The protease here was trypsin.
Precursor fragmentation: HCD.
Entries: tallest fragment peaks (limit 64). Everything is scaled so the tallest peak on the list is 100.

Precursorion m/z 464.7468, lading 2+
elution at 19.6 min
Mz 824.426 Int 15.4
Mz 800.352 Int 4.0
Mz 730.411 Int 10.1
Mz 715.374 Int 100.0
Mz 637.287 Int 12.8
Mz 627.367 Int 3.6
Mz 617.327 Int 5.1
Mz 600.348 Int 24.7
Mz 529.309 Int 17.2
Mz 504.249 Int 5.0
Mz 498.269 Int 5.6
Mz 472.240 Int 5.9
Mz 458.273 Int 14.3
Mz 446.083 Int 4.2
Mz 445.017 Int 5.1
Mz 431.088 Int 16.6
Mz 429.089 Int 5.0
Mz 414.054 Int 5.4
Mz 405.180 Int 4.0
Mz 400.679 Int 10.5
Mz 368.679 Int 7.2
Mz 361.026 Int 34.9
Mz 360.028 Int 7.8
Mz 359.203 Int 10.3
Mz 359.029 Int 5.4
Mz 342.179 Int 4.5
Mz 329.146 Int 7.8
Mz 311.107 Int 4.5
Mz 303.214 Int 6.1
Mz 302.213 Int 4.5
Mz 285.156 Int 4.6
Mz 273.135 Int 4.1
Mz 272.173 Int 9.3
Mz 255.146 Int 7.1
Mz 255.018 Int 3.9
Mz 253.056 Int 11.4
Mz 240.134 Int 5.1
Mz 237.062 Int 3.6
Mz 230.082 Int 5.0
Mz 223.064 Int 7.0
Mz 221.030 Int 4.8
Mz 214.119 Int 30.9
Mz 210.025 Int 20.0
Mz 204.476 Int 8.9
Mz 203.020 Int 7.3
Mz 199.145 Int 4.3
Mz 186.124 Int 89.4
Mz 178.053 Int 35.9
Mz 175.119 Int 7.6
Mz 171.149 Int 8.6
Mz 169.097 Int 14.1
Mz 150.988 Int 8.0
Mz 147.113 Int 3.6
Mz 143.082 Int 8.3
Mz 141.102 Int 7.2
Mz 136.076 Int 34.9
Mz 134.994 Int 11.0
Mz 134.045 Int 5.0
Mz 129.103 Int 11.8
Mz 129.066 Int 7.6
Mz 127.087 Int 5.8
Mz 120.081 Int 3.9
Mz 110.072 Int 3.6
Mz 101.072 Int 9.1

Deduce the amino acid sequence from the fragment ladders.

From precursor m/z 464.7468 and charge 2+, the neutral mass comes to 927.479 Da.

In the y series, reading runs from the C-terminus and begins at water plus a proton (19.018):
y1 175.119: +156.101 = R
y2 272.173: +97.054 = P
y3 359.203: +87.030 = S
y4 458.273: +99.070 = V
y5 529.309: +71.036 = A
y6 600.348: +71.039 = A
y7 715.374: +115.026 = D
Final y -> MH+: 213.11 = a gap that could be G + R, or N + V

b ions: N-terminus first, starting mass one proton (1.007):
b2 214.119: +213.112 = a gap that could be G + R, or N + V
b3 329.146: +115.027 = D

That gives <gap 213.112>DAAVSPR; these steps do not settle the rest.

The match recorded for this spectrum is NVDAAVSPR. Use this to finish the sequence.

213.112 = NV (calculated 213.111)
Peptide mass: 927.477 Da (calculated).

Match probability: 0.99
Fragment matches:
- y7, 715.374
- a2, 186.124
- b2, 214.119
- y6, 600.348
- y5, 529.309
- y4, 458.273
- y3, 359.203
- y2, 272.173
- int(AA), 143.082
- b3, 329.146
- y1, 175.119
- y2-NH3, 255.146
- y3-NH3, 342.179